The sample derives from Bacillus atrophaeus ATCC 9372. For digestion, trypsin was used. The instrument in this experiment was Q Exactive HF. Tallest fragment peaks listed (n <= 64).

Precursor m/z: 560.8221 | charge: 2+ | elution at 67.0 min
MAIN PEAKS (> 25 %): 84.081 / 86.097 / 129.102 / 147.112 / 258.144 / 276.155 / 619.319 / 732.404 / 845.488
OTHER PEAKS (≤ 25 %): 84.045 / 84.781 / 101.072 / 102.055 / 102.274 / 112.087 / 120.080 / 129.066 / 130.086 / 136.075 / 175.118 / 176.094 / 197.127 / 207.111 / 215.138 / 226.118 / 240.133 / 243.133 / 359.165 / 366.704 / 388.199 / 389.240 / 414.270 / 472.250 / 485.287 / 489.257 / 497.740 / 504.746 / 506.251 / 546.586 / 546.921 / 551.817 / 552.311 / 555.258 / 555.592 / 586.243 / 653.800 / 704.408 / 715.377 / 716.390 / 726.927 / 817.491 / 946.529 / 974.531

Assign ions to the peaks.
147.112,y1+
276.155,y2+
389.240,y3+
359.165,b3+
472.250,b4+
619.319,b5+
732.404,b6+
366.704,b6++
845.488,b7+
974.531,b8+
129.102,y1-H2O+
130.086,y1-NH3+
258.144,y2-H2O+
946.529,y8-H2O+
715.377,b6-NH3+
704.408,a6+
817.491,a7+
551.817,p-H2O++
552.311,p-NH3++
215.138,int(IE-CO)
243.133,int(IE)
84.045,immonium E-H2O
84.081,immonium K-NH3
86.097,immonium L/I
102.055,immonium E
112.087,immonium R-NH3
120.080,immonium F

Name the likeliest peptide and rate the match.
  RSDIFLIEK - 0.99

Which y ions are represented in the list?
y1, y2 and y3.

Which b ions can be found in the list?
b3, b4, b5, b6, b7 and b8.

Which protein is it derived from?
Ribonuclease J (rnj, A0ABN3ZBL5), residues 410 to 418.